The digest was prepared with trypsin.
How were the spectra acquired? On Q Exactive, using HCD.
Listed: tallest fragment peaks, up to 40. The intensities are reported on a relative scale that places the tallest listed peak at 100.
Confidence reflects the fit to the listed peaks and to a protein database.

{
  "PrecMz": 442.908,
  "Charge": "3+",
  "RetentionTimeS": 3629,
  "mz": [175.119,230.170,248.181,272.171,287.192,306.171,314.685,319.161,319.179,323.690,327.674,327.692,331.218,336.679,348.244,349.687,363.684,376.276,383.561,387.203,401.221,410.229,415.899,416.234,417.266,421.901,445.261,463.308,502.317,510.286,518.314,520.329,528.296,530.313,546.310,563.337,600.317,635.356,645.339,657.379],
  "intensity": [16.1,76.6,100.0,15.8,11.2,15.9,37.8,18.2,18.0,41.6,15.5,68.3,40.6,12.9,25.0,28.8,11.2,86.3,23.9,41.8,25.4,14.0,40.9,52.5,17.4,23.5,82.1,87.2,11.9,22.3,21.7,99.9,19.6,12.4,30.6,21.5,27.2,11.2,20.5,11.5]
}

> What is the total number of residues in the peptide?
It contains 8 residues.

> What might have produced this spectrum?
  [+229.1629]-TNTM[+15.9949]NGSK[+229.1629]: 0.99

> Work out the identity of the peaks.
230.170,intact tag
331.218,b1
376.276,y1
417.266,a2
445.261,b2
463.308,y2
502.317,y3-H2O
518.314,a3
520.329,y3
528.296,b3-H2O
546.310,b3

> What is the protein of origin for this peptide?
Protein enabled homolog (ENAH, Q8N8S7), residues 500 to 507.